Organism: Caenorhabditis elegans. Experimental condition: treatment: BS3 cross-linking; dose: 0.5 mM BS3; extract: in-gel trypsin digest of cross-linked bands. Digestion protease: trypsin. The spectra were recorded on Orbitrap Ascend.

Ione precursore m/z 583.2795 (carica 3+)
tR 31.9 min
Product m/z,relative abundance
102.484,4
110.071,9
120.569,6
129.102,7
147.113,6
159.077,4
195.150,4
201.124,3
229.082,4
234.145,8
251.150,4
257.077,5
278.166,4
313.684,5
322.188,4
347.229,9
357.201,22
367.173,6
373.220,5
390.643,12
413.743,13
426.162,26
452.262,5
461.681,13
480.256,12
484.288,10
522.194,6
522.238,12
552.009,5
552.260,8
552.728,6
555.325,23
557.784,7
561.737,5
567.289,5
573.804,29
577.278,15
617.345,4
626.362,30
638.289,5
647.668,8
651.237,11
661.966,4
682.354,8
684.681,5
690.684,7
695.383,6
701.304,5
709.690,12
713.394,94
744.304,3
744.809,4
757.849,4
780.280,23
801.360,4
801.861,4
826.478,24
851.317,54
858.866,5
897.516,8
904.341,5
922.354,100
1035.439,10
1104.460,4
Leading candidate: (+26)-DDQHEEAALSAAHLSK (0.85)
From protein: Mitotic chromosome and X-chromosome-associated protein mix-1 (mix-1, Q09591); Protein's organism: Caenorhabditis elegans; Measured neutral mass: 1746.817 Da; Order taken from the database: D1-D2
Identified fragments:
y1	147.11
y2	234.15
y3	347.23
y4	484.29
y5	555.33
y5(2+)	278.17
y6	626.36
y6(2+)	313.68
y7	713.39
y7(2+)	357.20
y8	826.48
y8(2+)	413.74
y9	897.52
y13(2+)	682.35
b2	257.08
b4	522.19
b5	651.24
b6	780.28
b6(2+)	390.64
b7	851.32
b7(2+)	426.16
b8	922.35
b8(2+)	461.68
b9	1035.44
b10(2+)	561.74
b13(2+)	701.30
b14(2+)	757.85
b15(2+)	801.36
y1-H2O	129.10
y7-H2O	695.38
b8-H2O	904.34
b10-H2O	1104.46
b10-H2O(2+)	552.73
a2	229.08
precursor-H2O(3+)	577.28
int. SA	159.08
int. LS	201.12
int. HL	251.15
int. AHL	322.19
int. SAAH	367.17
imm. H	110.07
b15(2+) 13C	801.86